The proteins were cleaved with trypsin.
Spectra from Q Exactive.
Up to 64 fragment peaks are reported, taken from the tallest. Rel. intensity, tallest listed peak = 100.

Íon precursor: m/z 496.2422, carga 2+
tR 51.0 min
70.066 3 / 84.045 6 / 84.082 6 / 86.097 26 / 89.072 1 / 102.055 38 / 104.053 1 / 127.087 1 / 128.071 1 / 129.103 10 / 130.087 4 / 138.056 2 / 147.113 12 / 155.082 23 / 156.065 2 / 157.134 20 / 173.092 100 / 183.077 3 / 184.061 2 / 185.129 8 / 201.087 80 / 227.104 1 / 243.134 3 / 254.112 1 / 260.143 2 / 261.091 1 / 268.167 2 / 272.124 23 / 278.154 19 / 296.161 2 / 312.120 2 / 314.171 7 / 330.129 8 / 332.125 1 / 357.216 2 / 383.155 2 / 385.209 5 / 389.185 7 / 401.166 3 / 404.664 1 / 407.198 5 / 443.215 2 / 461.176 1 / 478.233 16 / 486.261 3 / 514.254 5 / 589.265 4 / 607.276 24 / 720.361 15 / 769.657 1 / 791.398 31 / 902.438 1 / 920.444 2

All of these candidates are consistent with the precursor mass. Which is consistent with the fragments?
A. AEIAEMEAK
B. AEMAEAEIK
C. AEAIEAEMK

Answer: C
Count the b and y ions that match: 9 for A, 5 for B and 12 for C.

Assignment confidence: almost certain, 99%
Labelled peaks: [(147.113, "y1"), (278.154, "y2"), (407.198, "y3"), (478.233, "y4"), (607.276, "y5"), (720.361, "y6"), (791.398, "y7"), (920.444, "y8"), (201.087, "b2"), (272.124, "b3"), (385.209, "b4"), (514.254, "b5"), (129.103, "y1-H2O"), (130.087, "y1-NH3"), (260.143, "y2-H2O"), (389.185, "y3-H2O"), (589.265, "y5-H2O"), (902.438, "y8-H2O"), (183.077, "b2-H2O"), (254.112, "b3-H2O"), (173.092, "a2"), (357.216, "a4"), (157.134, "internal AI-CO"), (185.129, "internal AI"), (243.134, "internal IE"), (261.091, "internal EM"), (296.161, "internal EAI-H2O"), (312.120, "internal EAE-H2O"), (314.171, "internal EAI"), (330.129, "internal EAE"), (332.125, "internal AEM"), (443.215, "internal EAIE"), (84.045, "immonium E-H2O"), (84.082, "immonium K-NH3"), (86.097, "immonium L/I"), (102.055, "immonium E"), (104.053, "immonium M")]